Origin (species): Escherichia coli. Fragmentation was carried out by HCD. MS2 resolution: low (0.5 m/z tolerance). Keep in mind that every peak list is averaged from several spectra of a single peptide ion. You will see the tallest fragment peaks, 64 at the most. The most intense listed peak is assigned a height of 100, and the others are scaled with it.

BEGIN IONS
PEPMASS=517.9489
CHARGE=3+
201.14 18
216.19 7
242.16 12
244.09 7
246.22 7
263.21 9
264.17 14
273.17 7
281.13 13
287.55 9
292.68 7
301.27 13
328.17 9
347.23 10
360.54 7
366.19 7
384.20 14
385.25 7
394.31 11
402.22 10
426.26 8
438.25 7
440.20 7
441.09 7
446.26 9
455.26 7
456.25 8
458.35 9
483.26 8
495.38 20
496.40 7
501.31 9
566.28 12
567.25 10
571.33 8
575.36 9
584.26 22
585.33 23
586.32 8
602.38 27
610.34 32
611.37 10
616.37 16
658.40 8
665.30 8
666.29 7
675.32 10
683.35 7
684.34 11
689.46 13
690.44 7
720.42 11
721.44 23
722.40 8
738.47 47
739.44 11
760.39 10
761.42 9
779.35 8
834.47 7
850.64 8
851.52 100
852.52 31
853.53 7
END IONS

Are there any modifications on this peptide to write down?
Yes - a heavy SILAC label on L12.

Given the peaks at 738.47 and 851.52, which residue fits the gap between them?
The spacing of 113.05 matches leucine or isoleucine (L/I), whose residue mass is 113.08.

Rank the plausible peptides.
SLEGNTVLQDTL(+6)QK (confidence 0.99)

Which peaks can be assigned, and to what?
* 394.31 = y3
* 495.38 = y4
* 610.34 = y5
* 738.47 = y6
* 851.52 = y7
* 426.26 = y7^2
* 201.14 = b2
* 501.31 = b5
* 602.38 = b6
* 720.42 = y6-H2O
* 721.44 = y6-NH3
* 834.47 = y7-NH3
* 483.26 = b5-H2O
* 584.26 = b6-H2O
* 585.33 = b6-NH3
* 683.35 = b7-H2O
* 496.40 = y4 iso1
* 586.32 = b6-NH3 iso1
* 611.37 = y5 iso1
* 722.40 = y6-NH3 iso1
* 739.44 = y6 iso1
* 852.52 = y7 iso1

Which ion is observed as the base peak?
At m/z 851.52: y7, corresponding to the last 7 residues (LQDTLQK), charge 1+.

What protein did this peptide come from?
Mechanosensitive channel MscK (mscK, P77338), residues 221 to 234.